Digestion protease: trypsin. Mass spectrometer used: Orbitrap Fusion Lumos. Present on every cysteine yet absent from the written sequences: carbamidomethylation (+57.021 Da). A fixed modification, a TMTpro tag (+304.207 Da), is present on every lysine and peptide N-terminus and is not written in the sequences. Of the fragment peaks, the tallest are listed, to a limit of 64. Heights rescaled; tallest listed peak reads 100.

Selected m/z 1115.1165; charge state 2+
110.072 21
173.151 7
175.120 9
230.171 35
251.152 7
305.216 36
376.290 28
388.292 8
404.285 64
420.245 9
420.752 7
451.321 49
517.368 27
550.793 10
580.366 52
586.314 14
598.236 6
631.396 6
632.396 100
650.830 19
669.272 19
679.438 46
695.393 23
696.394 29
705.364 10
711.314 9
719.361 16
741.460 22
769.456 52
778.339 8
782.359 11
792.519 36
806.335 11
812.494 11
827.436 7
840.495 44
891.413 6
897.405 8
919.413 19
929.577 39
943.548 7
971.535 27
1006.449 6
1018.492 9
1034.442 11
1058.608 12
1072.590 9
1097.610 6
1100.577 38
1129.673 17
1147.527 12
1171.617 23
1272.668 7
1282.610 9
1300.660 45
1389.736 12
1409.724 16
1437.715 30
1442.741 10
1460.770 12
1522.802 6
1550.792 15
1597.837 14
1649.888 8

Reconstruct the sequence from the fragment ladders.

The precursor at m/z 1115.1165, charge 2+, has a neutral mass of 2228.218 Da.

y series, C-terminal residue first, counted from water plus a proton (19.018):
y1 451.321: +432.303 = K(+304.21)
y2 580.366: +129.045 = E
y3 679.438: +99.072 = V
y4 792.519: +113.081 = L/I
y5 929.577: +137.058 = H
y? 1389.736: +460.159 = residues not identified by this step
y? 1460.770: +71.034 = A
y? 1597.837: +137.067 = H
Subtract the last y ion from the whole peptide (MH+): 631.39 = residues not identified by this step

b ions: N-terminus first, starting mass one proton (1.007):
b1 404.285: +403.278 = V with the terminal +304.21
b2 517.368: +113.083 = L/I
b3 632.396: +115.028 = D
b4 769.456: +137.060 = H
b5 840.495: +71.039 = A
b6 971.535: +131.040 = M
b7 1100.577: +129.042 = E
b8 1171.617: +71.040 = A
b9 1300.660: +129.043 = E
b10 1437.715: +137.055 = H
b11 1550.792: +113.077 = L/I
Subtracting water and the last b ion from MH+: 660.42 = residues not identified by this step

The peptide VLDHAMEAEHLVEK is the match, with a theoretical mass of 2228.212 Da. These steps cannot tell L from I.

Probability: 99%
Annotation: 110.072 = imm. H | 251.152 = internal-HL | 305.216 = whole tag | 376.290 = a1 | 404.285 = b1 | 451.321 = y1 | 517.368 = b2 | 550.793 = b7++ | 580.366 = y2 | 586.314 = b8++ | 632.396 = b3 | 650.830 = b9++ | 679.438 = y3 | 719.361 = b10++ | 741.460 = a4 | 769.456 = b4 | 792.519 = y4 | 812.494 = a5 | 840.495 = b5 | 929.577 = y5 | 971.535 = b6 | 1100.577 = b7 | 1171.617 = b8 | 1272.668 = a9 | 1300.660 = b9 | 1389.736 = y9 | 1409.724 = a10 | 1437.715 = b10 | 1460.770 = y10 | 1522.802 = a11 | 1550.792 = b11 | 1597.837 = y11 | 1649.888 = b12